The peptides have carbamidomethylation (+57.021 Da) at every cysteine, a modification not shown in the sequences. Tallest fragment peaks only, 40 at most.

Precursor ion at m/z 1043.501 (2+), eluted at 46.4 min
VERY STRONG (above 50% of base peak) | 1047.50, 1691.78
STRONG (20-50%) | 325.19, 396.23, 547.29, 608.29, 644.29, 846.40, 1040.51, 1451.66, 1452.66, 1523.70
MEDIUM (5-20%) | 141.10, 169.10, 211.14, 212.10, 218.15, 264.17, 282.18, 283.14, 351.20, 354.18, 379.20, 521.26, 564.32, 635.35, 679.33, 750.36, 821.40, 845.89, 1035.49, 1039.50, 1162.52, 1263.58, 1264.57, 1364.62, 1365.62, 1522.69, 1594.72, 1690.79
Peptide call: APLNPAASTTDPEAAASSTDAK (0.99)
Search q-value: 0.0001
Organism: Pisum sativum
Neutral mass: 2084.987 Da
Peak annotations: 141.10: a2, 169.10: b2, 211.14: internal-PL, 212.10: internal-NP, 218.15: y2, 264.17: b3-H2O, 282.18: b3, 283.14: internal-NPA, 325.19: internal-PLN, 354.18: internal-NPAA, 379.20: b4-NH3, 396.23: b4, 521.26: y5, 547.29: b6-NH3, 564.32: b6, 608.29: y6, 635.35: b7, 679.33: y7, 750.36: y8, 821.40: y9, 845.89: y18 2+, 1039.50: b11, 1047.50: y11, 1162.52: y12, 1263.58: y13, 1364.62: y14, 1365.62: y14 iso1, 1451.66: y15, 1522.69: y16, 1690.79: y18

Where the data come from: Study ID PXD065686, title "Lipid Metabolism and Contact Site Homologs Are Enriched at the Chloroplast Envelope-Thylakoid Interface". Sample species: Lathyrus oleraceus. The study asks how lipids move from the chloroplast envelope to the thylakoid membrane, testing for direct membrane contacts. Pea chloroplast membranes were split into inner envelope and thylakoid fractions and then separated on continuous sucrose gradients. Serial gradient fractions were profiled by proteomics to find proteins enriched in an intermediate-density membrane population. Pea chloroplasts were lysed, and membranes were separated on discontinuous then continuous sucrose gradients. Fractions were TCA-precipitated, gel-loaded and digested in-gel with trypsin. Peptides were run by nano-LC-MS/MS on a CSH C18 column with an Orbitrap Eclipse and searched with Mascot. Sample details: material: chloroplast membrane fraction; extract: sucrose gradient membrane fraction, in-gel tryptic digest. Digestion was done with trypsin. Recorded on Orbitrap Eclipse.